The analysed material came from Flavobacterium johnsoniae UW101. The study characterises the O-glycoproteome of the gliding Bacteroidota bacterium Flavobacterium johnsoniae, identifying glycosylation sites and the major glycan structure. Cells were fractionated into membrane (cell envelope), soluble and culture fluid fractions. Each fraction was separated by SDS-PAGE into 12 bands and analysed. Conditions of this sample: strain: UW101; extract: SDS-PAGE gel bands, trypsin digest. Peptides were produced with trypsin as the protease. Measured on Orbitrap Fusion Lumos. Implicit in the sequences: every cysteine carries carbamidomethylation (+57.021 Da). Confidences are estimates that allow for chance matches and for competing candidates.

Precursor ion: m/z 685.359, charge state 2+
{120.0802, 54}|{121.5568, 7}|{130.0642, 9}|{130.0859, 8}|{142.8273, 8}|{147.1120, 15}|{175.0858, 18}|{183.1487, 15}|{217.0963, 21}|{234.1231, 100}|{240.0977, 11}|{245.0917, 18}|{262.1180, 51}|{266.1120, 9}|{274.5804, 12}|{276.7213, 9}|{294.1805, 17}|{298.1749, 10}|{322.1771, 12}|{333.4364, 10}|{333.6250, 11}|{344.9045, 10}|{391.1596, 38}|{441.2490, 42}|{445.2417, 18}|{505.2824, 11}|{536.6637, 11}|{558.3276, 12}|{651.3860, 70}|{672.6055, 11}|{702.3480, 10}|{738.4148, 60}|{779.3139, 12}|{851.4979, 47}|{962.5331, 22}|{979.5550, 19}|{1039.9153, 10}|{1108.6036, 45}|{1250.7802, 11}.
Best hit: NFEQISPIFFK [confident]
PTMs: none | Calculated monoisotopic mass: 1368.7078 Da | Matched intensity: 73% | Bond coverage: 8 of 10 | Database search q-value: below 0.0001 | Protein: Hypothetical lipoprotein (Fjoh_0661, A5FM69) | Location: 253-263 | Protein's organism: Flavobacterium johnsoniae | Order not fixed by the main ion series: N1-F2, P7-I8
Marked peaks: y1+ = 147.1120 | y2+ = 294.1805 | y3+ = 441.2490 | y5+ = 651.3860 | y6+ = 738.4148 | y7+ = 851.4979 | y8+ = 979.5550 | y9+ = 1108.6036 | b2+ = 262.1180 | b3+ = 391.1596 | y1-NH3+ = 130.0859 | y8-NH3+ = 962.5331 | b2-NH3+ = 245.0917 | a2+ = 234.1231 | int(ISP) = 298.1749 | int(SPIF) = 445.2417 | int(PIFF) = 505.2824 | imm(F) = 120.0802